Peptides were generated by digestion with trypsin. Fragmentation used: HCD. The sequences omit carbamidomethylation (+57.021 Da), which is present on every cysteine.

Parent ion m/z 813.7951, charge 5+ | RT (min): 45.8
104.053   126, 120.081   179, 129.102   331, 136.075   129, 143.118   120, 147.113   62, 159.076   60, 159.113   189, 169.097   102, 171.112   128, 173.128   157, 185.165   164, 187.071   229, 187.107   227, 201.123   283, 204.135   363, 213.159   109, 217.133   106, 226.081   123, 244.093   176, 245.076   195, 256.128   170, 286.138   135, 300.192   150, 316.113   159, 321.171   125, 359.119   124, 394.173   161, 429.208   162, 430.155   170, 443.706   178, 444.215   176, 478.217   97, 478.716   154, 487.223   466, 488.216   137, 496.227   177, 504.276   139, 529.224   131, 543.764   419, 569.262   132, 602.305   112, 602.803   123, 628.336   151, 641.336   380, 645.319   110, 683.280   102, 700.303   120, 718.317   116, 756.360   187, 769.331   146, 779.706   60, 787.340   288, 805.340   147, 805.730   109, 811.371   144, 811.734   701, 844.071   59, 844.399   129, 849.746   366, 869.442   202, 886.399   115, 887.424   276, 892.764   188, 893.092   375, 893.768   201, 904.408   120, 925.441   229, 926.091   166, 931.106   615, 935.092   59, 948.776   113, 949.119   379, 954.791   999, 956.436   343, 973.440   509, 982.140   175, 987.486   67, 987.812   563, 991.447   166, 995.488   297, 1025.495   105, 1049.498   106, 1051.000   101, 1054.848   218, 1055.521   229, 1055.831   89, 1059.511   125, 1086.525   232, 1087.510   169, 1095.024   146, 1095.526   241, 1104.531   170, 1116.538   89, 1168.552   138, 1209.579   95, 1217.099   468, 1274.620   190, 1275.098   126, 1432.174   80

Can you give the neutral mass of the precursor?
Neutral mass = 5 × (m/z − 1.00728) = 4063.939 Da.

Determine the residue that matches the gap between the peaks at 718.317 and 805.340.
The peaks are 87.023 apart, matching serine (S) with residue mass 87.032.

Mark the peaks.
y1 +K at 147.113, y2 +G at 204.135, y5 +GKD at 504.276, y6 +H at 641.336, y6(2+) at 321.171, y7 +D at 756.360, y8 +L at 869.442, y11(2+) +CFI at 645.319, y18(2+) at 995.488, y19(2+) +Q at 1059.511, y20(2+) +A at 1095.024, y21(2+) +F at 1168.552, y22(2+) +P at 1217.099, y22(3+) at 811.734, y23(3+) +N at 849.746, y24(3+) +E at 892.764, y25(3+) +D at 931.106, y26(3+) +A at 954.791, y27(3+) +V at 987.812, y28(3+) +L at 1025.495, y31(3+) +SVS at 1116.538, b2 +VS at 187.107, b5 +NGA at 429.208, b8 +GTM at 718.317, b9 +S at 805.340, b10 +V at 904.408, b11 +S at 991.447, b12 +L at 1104.531, b14 +VA at 1274.620, y1-18 at 129.102, y19-17(2+) at 1051.000, b2-18 at 169.097, b7-18 at 569.262, b8-18 at 700.303, b9-18 at 787.340, b10-18 at 886.399, b11-18 at 973.440, b12-18 at 1086.525, b12-17 at 1087.510, a2 at 159.113, internal-VA-28 at 143.118, internal-GT at 159.076, internal-VA at 171.112, internal-SL-28 at 173.128, internal-LV-28 at 185.165, internal-AD at 187.071, internal-SL at 201.123, internal-LV at 213.159, internal-EN-18 at 226.081, internal-EN at 244.093, internal-DE at 245.076, internal-VAD at 286.138, internal-VSL at 300.192, internal-ADE at 316.113, internal-DEN at 359.119, internal-ADEN at 430.155, imm(M) at 104.053, imm(F) at 120.081, y24(3+) M+1 at 893.092, y20(2+) M+1 at 1095.526

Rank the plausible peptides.
- VSNGAGTMSVSLVADENPFAQGALKSEDCFILDHGKDGK 99%

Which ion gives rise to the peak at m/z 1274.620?
The m/z 1274.620 peak is b14, meaning the first 14 residues (VSNGAGTMSVSLVA), charge 1+.

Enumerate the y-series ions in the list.
y1, y2, y5, y6, y7, y8, y11, y18, y19, y20, y21, y22, y23, y24, y25, y26, y27, y28 and y31.

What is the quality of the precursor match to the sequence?
Theoretical m/z = 813.7924, thus error = +3.3 ppm.

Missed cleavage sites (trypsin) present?
missed=2; after K25 and K36.